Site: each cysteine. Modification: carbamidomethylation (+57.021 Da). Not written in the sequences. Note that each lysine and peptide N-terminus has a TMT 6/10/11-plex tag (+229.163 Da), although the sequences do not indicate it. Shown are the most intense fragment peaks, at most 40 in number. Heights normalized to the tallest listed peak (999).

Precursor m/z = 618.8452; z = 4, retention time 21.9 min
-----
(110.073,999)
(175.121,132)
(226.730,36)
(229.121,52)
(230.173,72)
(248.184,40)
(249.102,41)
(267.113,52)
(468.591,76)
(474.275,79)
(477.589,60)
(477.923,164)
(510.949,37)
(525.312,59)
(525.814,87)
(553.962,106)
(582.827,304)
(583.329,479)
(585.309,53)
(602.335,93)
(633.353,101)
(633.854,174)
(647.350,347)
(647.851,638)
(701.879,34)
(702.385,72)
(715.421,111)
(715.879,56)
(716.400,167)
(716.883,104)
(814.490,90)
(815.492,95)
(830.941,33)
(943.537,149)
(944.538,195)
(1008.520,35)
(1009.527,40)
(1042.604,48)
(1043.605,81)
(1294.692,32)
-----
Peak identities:
110.073  imm. H
175.121  y1
229.121  int VE
230.173  intact tag
249.102  int EH-H2O
267.113  int EH
474.275  y4
477.589  b8 3+
525.312  b5 2+
582.827  b6 2+
585.309  y5-NH3
602.335  y5
647.350  b7 2+
715.421  y6
715.879  b8 2+
814.490  y7
815.492  y7 13C
943.537  y8
1042.604  y9
Proposed sequence: FKAEDDEHVEVIQGIER - high, 99%
Molecular formula: C103[13C]8H176N26[15N]2O35 | Calculated mass: 2471.3062 Da | Error: +18.4 ppm | Explained intensity: 51% | Cleavages seen: 10 of 16 | Neutral mass: 2471.352 Da

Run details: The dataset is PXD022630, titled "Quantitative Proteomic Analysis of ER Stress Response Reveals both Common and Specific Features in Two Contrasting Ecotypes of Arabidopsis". Sampled organism(s): Arabidopsis thaliana. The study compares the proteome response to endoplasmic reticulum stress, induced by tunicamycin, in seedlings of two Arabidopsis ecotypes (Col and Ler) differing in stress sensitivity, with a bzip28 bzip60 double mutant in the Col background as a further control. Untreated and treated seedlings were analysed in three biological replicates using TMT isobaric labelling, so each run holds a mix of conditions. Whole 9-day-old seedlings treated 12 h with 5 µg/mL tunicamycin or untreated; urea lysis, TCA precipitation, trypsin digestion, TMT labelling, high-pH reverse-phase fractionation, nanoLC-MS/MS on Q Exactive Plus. Conditions of this sample: material: whole seedlings. Enzyme: trypsin. Peptide fragmentation: HCD.